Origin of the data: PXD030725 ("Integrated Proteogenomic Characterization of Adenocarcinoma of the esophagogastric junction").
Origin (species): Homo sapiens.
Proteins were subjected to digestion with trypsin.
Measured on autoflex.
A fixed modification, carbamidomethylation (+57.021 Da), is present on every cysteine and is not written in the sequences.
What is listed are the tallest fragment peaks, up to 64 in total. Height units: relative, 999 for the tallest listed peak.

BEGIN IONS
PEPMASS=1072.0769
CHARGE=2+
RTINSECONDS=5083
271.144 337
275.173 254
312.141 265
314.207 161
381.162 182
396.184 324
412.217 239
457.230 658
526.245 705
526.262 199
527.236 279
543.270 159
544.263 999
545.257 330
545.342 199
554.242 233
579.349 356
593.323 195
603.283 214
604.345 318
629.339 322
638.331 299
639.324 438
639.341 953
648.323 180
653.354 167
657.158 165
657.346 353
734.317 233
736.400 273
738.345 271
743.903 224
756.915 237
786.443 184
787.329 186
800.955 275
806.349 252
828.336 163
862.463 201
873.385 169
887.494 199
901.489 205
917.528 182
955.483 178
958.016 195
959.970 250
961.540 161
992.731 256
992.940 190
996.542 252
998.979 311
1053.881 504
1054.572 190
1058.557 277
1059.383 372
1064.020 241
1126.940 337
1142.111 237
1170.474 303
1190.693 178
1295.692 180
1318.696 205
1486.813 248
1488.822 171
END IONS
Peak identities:
- 275.173: y2 +QK
- 1486.813: y13
- 743.903: y13^2+
- 958.016: y17^2+
- 457.230: b4
- 544.263: b5 +S
- 657.346: b6 +L
- 955.483: b9 +PSN
- 526.245: b5-H2O
- 639.341: b6-H2O
- 314.207: LSL internal
- 412.217: LPSN internal
Candidate peptides:
- LDDLSLPSNPFLCGILIQK 90%
Molecular formula: C97H159N23O29S
Calculated mass: 2142.1395 Da
Precursor error: -0.1 ppm
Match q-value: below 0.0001
Source protein: Zinc finger FYVE domain-containing protein 16 (ZFYVE16, Q7Z3T8)
Protein positions: 1162-1180
Species: Homo sapiens
Neutral mass: 2142.139 Da
Residues the ladder does not order: L1-D2, D3-L4, P7-N9, P10-I17, Q18-K19